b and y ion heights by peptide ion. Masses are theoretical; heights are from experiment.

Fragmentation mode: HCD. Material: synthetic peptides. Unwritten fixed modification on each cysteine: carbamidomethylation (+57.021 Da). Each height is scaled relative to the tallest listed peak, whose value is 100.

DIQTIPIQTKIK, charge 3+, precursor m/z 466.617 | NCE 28
147.113|13 "y1" / 229.118|30 "b2" / 260.197|8 "y2"
309.203|1 "y5²⁺" / 357.177|6 "b3" / 365.745|1 "y6²⁺"
388.292|2 "y3" / 414.271|100 "y7²⁺" / 458.225|6 "b4"
470.813|12 "y8²⁺" / 489.340|10 "y4" / 521.337|11 "y9²⁺"
571.309|2 "b5" / 585.366|32 "y10²⁺" / 617.398|15 "y5"
668.361|1 "b6" / 730.482|4 "y6" / 827.535|55 "y7"
940.619|5 "y8" / 1041.667|1 "y9"

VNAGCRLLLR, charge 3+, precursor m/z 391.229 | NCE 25
175.119|4 "y1" / 214.119|6 "b2" / 257.689|1 "y4²⁺"
285.156|1 "b3" / 288.203|1 "y2" / 335.740|1 "y5²⁺"
342.177|1 "b4" / 401.287|1 "y3" / 415.755|3 "y6²⁺"
444.266|14 "y7²⁺" / 479.784|64 "y8²⁺" / 514.371|1 "y4"
536.806|100 "y9²⁺" / 887.524|1 "y7"

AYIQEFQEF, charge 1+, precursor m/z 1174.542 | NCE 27
166.086|15 "y1" / 235.108|57 "b2" / 295.129|8 "y2"
348.192|40 "b3" / 423.187|22 "y3" / 476.250|31 "b4"
570.256|18 "y4" / 605.293|100 "b5" / 699.298|9 "y5"
752.361|56 "b6" / 827.357|13 "y6" / 880.420|29 "b7"
940.441|6 "y7" / 1009.463|38 "b8"

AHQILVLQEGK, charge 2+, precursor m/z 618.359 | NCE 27
147.113|3 "y1" / 204.134|13 "y2" / 209.103|100 "b2"
333.177|9 "y3" / 337.162|45 "b3" / 388.245|1 "b7²⁺"
450.246|18 "b4" / 452.274|1 "b8²⁺" / 461.235|9 "y4"
514.311|1 "y9²⁺" / 516.795|1 "b9²⁺" / 563.330|12 "b5"
574.320|19 "y5" / 582.840|30 "y10²⁺" / 662.398|14 "b6"
673.388|16 "y6" / 775.482|7 "b7" / 786.472|31 "y7"
899.556|40 "y8" / 903.541|4 "b8" / 1027.615|67 "y9"
1032.584|5 "b9" / 1089.605|1 "b10"

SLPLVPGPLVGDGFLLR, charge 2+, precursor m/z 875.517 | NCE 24
201.123|3 "b2" / 298.176|6 "b3" / 411.260|24 "b4"
510.329|31 "b5" / 605.377|4 "y5" / 620.856|32 "y12²⁺"
670.390|5 "y13²⁺" / 775.459|28 "y15²⁺" / 876.494|77 "y8"
1143.652|3 "y11" / 1240.705|100 "y12"

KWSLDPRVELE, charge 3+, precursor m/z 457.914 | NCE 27
148.060|100 "y1" / 261.145|16 "y2" / 315.182|6 "b2"
315.666|4 "b5²⁺" / 371.708|14 "y6²⁺" / 402.214|6 "b3"
442.243|5 "b7²⁺" / 491.777|6 "b8²⁺" / 515.298|8 "b4"
556.298|92 "b9²⁺" / 612.840|81 "b10²⁺" / 630.325|75 "b5"
742.409|8 "y6" / 1111.589|4 "b9"

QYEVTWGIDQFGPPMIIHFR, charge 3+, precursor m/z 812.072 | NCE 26
175.119|29 "y1" / 322.187|9 "y2" / 421.172|13 "b3"
505.784|55 "y8²⁺" / 534.295|16 "y9²⁺" / 572.330|11 "y4"
729.372|10 "y12²⁺" / 814.424|59 "y14²⁺" / 907.464|47 "y15²⁺"
913.508|36 "y7" / 957.988|100 "y16²⁺" / 1067.582|36 "y9"
1072.043|13 "y18²⁺" / 1130.548|11 "b19²⁺" / 1153.575|11 "y19²⁺"

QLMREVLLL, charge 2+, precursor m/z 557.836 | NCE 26
132.102|15 "y1" / 242.150|4 "b2" / 245.186|38 "y2"
329.671|1 "b5²⁺" / 358.270|2 "y3" / 373.190|1 "b3"
379.205|18 "b6²⁺" / 435.747|32 "b7²⁺" / 492.289|11 "b8²⁺"
529.292|1 "b4" / 658.334|3 "b5" / 757.403|26 "b6"
870.487|100 "b7" / 873.523|12 "y7" / 983.571|26 "b8"
986.607|2 "y8"

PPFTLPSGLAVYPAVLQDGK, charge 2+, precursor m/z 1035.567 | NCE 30
147.113|16 "y1" / 204.134|46 "y2" / 319.161|31 "y3"
342.181|15 "b3" / 443.229|41 "b4" / 447.220|36 "y4"
556.313|87 "b5" / 560.304|59 "y5" / 659.372|23 "y6"
757.914|13 "y15²⁺" / 827.462|100 "y8" / 981.540|34 "b10"
987.041|21 "y19²⁺" / 990.525|46 "y9" / 1080.609|73 "b11"
1089.594|20 "y10" / 1160.631|19 "y11" / 1243.672|70 "b12"
1411.762|16 "b14" / 1510.830|23 "b15" / 1514.821|89 "y15"

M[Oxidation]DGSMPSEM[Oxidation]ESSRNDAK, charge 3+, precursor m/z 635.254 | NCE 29
147.113|19 "y1" / 218.150|55 "y2" / 263.070|38 "b2"
320.091|21 "b3" / 407.123|17 "b4" / 683.799|100 "y12²⁺"
749.319|43 "y13²⁺" / 777.385|16 "y7" / 821.346|58 "y15²⁺"
878.859|22 "y16²⁺"

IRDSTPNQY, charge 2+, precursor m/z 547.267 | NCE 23
182.081|19 "y1" / 270.192|3 "b2" / 287.153|1 "b5²⁺"
310.140|18 "y2" / 335.680|4 "b6²⁺" / 385.219|1 "b3"
392.701|18 "b7²⁺" / 424.183|2 "y3" / 456.730|92 "b8²⁺"
472.251|4 "b4" / 521.235|49 "y4" / 573.299|100 "b5"
622.283|2 "y5" / 670.352|1 "b6" / 784.395|37 "b7"
824.342|1 "y7" / 912.453|21 "b8" / 980.443|1 "y8"

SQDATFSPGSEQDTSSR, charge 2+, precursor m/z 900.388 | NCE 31
175.119|1 "y1" / 216.098|12 "b2" / 262.151|1 "y2"
331.125|18 "b3" / 349.183|3 "y3" / 402.162|7 "b4"
450.231|8 "y4" / 503.210|6 "b5" / 532.236|6 "y10²⁺"
565.258|4 "y5" / 575.752|3 "y11²⁺" / 649.286|1 "y12²⁺"
650.278|3 "b6" / 693.316|5 "y6" / 737.310|5 "b7"
822.359|4 "y7" / 891.384|5 "b9" / 909.391|4 "y8"
966.412|9 "y9" / 1063.465|100 "y10" / 1150.497|50 "y11"
1297.566|27 "y12" / 1398.613|14 "y13" / 1469.650|3 "y14"
1584.677|5 "y15"

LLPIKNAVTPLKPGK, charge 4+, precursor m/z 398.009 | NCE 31
147.113|10 "y1" / 151.097|3 "y3²⁺" / 204.134|11 "y2"
227.175|29 "b2" / 301.187|100 "y3" / 320.213|56 "y6²⁺"
324.228|1 "b3" / 370.737|18 "y7²⁺" / 429.282|27 "y4"
430.283|6 "b12³⁺" / 454.954|5 "y13³⁺" / 512.811|2 "y10²⁺"
542.366|16 "y5" / 576.859|9 "y11²⁺" / 633.401|2 "y12²⁺"
639.419|96 "y6" / 681.927|1 "y13²⁺" / 740.466|34 "y7"
839.535|4 "y8" / 910.572|2 "y9" / 1024.615|3 "y10"